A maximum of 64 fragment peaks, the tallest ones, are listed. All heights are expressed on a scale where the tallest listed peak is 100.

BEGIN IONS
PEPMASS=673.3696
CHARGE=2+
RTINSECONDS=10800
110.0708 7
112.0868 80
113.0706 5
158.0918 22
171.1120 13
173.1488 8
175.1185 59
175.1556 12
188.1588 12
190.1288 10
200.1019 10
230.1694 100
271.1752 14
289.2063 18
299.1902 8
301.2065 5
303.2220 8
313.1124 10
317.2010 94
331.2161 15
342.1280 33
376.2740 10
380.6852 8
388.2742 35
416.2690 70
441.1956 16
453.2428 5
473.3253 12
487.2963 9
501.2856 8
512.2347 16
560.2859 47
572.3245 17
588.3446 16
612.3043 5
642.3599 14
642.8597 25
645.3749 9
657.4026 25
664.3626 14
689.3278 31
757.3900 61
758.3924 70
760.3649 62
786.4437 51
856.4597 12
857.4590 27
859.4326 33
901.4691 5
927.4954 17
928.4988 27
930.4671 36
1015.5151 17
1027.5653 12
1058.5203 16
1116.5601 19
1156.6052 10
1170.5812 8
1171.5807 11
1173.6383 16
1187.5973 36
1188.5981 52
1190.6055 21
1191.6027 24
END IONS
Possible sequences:
#1 [TMT6plex]-TNDEAVAQLR | 99%
Monoisotopic mass: 1344.7200 Da; Mass error: +3.4 ppm; Share of listed intensity explained: 41%; Backbone bonds with an ion: 9 of 9; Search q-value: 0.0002; Protein: Uncharacterized protein (CHLRE_12g547150v5, A0A2K3D6H0); Species: Chlamydomonas reinhardtii; Neutral mass: 1344.725 Da
Peak identities:
imm(R-17): 112.0868
y1-17: 158.0918
y1: 175.1185
tag ion: 230.1694
y2-17: 271.1752
a1: 303.2220
b1: 331.2161
y4: 487.2963
b3: 560.2859
y6: 657.4026
precursor-18(2+): 664.3626
b4: 689.3278
b5: 760.3649
y7: 786.4437
b6: 859.4326
y8: 901.4691
b7: 930.4671
y9: 1015.5151
b8: 1058.5203

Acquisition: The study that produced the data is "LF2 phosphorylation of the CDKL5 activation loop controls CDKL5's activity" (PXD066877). The specimen is from Chlamydomonas reinhardtii. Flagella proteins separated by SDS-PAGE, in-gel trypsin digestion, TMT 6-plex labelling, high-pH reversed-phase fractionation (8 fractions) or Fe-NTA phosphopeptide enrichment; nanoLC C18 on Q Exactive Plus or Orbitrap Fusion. The digesting enzyme was trypsin. Fragmentation by HCD.